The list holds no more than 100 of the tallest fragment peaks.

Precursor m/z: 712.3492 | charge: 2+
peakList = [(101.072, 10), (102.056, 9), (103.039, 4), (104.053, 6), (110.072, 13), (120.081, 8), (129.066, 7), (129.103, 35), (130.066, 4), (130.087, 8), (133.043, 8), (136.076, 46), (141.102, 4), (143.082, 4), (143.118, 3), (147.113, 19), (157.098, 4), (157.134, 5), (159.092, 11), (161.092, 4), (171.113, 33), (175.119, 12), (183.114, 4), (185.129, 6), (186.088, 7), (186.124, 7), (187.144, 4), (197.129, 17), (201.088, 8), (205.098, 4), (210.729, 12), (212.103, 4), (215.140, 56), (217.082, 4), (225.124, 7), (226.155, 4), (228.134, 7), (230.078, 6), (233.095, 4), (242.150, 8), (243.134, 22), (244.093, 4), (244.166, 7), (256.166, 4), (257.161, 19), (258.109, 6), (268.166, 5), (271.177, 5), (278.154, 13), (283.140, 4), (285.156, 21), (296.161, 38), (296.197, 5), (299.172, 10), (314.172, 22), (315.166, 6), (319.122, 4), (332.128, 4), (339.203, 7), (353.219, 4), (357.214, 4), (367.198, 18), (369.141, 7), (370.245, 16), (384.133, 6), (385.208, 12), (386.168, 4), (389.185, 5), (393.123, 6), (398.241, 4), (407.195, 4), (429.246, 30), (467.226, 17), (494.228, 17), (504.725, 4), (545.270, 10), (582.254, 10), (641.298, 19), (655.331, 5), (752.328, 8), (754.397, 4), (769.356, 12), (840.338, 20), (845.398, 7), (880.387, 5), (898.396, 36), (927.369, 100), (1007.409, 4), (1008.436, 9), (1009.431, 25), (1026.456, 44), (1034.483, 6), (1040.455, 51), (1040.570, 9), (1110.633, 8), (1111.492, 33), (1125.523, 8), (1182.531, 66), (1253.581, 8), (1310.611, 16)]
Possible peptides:
  IGAGVQEQFSEMK, probability 0.99
Molecular formula: C61H98N16O21S; Calculated monoisotopic mass: 1422.6813 Da; Precursor error: +1.8 ppm; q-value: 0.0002; Protein match: Ubiquitin-like-conjugating enzyme ATG3 (LOC116295501, A0A6P8I2R6); Protein positions: 122-134; Observed mass: 1422.684 Da; Order not shown by the fragments: none
Matched peaks: 147.113 [y1]; 278.154 [y2]; 407.195 [y3]; 494.228 [y4]; 641.298 [y5]; 769.356 [y6]; 898.396 [y7]; 1026.456 [y8]; 1125.523 [y9]; 1253.581 [y11]; 1310.611 [y12]; 171.113 [b2]; 242.150 [b3]; 299.172 [b4]; 398.241 [b5]; 129.103 [y1-H2O]; 130.087 [y1-NH3]; 389.185 [y3-H2O]; 752.328 [y6-NH3]; 880.387 [y7-H2O]; 1008.436 [y8-H2O]; 1009.431 [y8-NH3]; 504.725 [y8-H2O++]; 143.118 [a2]; 271.177 [a4]; 370.245 [a5]; 186.088 [internal GAG]; 228.134 [internal AGV]; 285.156 [internal GVQ]; 386.168 [internal QEQ]; 101.072 [Q immonium]; 102.056 [E immonium]; 104.053 [M immonium]; 120.081 [F immonium]
Probable second peptide in the scan: EIAALSEEDYER/2 at m/z 712.83, with 175.119 [y1]; 243.134 [b2]; 314.172 [b3]; 385.208 [b4]; 467.226 [y3]; 582.254 [y4]; 840.338 [y6]; 927.369 [y7]; 1040.455 [y8]; 1111.492 [y9]; 1182.531 [y10]

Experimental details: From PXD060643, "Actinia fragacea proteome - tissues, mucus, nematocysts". The sample was taken from Actinia fragacea. Sample details: extract: SDT buffer protein extract, trypsin digest. Digestion enzyme: trypsin. Instrument: Q Exactive HF (fragmentation by HCD).